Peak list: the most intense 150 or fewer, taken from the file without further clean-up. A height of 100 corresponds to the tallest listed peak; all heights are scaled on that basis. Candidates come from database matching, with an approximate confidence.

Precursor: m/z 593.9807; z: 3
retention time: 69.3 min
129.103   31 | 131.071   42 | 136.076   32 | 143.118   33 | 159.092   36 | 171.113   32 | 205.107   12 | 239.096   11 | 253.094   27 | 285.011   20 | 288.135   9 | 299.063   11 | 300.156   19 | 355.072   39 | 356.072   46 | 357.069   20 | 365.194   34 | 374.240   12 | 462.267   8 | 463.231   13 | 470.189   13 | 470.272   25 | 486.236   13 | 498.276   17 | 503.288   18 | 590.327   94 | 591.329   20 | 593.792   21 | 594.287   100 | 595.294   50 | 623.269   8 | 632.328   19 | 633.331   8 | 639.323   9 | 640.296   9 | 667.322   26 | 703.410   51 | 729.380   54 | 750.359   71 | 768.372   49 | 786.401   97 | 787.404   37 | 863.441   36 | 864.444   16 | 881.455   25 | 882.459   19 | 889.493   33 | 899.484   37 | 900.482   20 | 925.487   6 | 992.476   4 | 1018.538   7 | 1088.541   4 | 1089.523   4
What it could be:
  DHPLGFTILGPEENIK - 0.99
Modified residues: none
Monoisotopic mass: 1778.9203 Da
Backbone bonds with an ion: 10 of 15
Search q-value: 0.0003
Protein's organism: Plasmodium falciparum
Peak assignments:
374.240 → y(3)
503.288 → y(4)
632.328 → y(5)
729.380 → y(6)
365.194 → y(6)++
786.401 → y(7)
899.484 → y(8)
253.094 → b(2)
463.231 → b(4)
667.322 → b(6)
768.372 → b(7)
881.455 → b(8)
129.103 → y(1)-H2O
498.276 → y(9)-NH3++
750.359 → b(7)-H2O
863.441 → b(8)-H2O
639.323 → a(6)
143.118 → int LG-CO
171.113 → int LG
470.189 → int PEEN
633.331 → y(5) 13C
787.404 → y(7) 13C
864.444 → b(8)-H2O 13C
882.459 → b(8) 13C
900.482 → y(8) 13C

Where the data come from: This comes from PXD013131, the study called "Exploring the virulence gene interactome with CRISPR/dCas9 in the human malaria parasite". This one is from Plasmodium falciparum 3D7. Experimental condition: strain: 3D7. The sample was digested using trypsin. The measurements used Q Exactive HF-X as the mass spectrometer and HCD for fragmentation.